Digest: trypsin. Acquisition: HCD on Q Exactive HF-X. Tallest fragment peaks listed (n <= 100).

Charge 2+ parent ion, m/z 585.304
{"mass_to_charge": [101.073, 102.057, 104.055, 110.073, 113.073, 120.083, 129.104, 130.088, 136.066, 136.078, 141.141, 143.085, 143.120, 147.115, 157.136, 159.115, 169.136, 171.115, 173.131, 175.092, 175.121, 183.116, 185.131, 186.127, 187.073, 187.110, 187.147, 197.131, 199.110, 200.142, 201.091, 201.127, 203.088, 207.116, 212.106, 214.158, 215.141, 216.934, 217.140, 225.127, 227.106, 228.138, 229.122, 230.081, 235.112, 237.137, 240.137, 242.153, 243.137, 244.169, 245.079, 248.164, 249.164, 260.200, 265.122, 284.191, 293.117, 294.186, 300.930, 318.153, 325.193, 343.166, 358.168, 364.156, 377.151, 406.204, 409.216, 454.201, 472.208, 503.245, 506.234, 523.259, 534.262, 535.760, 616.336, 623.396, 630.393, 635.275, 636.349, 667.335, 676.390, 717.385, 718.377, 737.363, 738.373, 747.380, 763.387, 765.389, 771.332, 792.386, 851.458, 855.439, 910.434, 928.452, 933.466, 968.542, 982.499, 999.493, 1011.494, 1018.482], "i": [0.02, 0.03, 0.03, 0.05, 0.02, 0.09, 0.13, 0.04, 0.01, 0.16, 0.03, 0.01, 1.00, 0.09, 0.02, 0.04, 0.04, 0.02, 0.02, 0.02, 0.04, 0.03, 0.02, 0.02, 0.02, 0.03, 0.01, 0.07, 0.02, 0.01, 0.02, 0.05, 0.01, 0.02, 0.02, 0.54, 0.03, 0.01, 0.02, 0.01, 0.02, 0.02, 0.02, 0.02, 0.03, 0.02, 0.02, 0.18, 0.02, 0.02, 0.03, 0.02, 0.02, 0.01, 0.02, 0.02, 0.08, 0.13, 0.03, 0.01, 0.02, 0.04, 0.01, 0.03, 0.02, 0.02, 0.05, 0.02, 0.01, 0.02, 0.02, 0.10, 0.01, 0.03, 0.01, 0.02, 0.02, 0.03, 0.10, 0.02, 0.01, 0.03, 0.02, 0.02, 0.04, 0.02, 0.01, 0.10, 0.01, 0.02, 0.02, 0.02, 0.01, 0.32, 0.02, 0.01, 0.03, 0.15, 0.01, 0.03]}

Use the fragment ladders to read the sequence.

With m/z 585.304 and charge 2+, the precursor has a neutral mass of 1168.593 Da.

y ions, from the C-terminus, starting at water plus a proton (19.018):
y1 147.115: +128.097 = K
y2 294.186: +147.071 = F
y3 409.216: +115.030 = D
y4 523.259: +114.043 = N
y5 636.349: +113.090 = L/I
y6 765.389: +129.040 = E
y7 928.452: +163.063 = Y
y8 999.493: +71.041 = A
Going from the last y ion to the whole peptide (MH+): 170.11 = L/I with the terminal +57.02

Take a proton (1.007) as the start and read the b series from the N-terminus:
b1 171.115: +170.108 = L/I with the terminal +57.02
b2 242.153: +71.038 = A
b4 534.262: +292.109 = a gap that may be E + Y (this step gives no order)

Peptide match (+57.02)-LAYEINDFK; calc. mass 1168.576 Da. Note that the steps do not separate L from I.

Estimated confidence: highly likely, 85%
Marked peaks: 143.12 = a1, 214.16 = a2, 928.45 = y7, 242.15 = b2, 136.08 = imm(Y), 999.49 = y8, 129.10 = y1-H2O, 294.19 = y2, 636.35 = y5, 765.39 = y6, 523.26 = y4, 147.12 = y1, 120.08 = imm(F), 293.12 = int YE, 409.22 = y3, 343.17 = int IND, 130.09 = y1-NH3, 215.14 = int EI-CO, 102.06 = imm(E), 235.11 = int AY, 364.16 = int AYE, 265.12 = int YE-CO, 228.14 = int IN, 243.14 = int EI, 747.38 = y6-H2O, 230.08 = int ND, 377.15 = int NDF, 506.23 = y4-NH3, 207.12 = int AY-CO, 406.20 = int YEI, 171.12 = b1, 200.14 = int IN-CO, 534.26 = b4, 472.21 = int EIND, 225.13 = int EI-H2O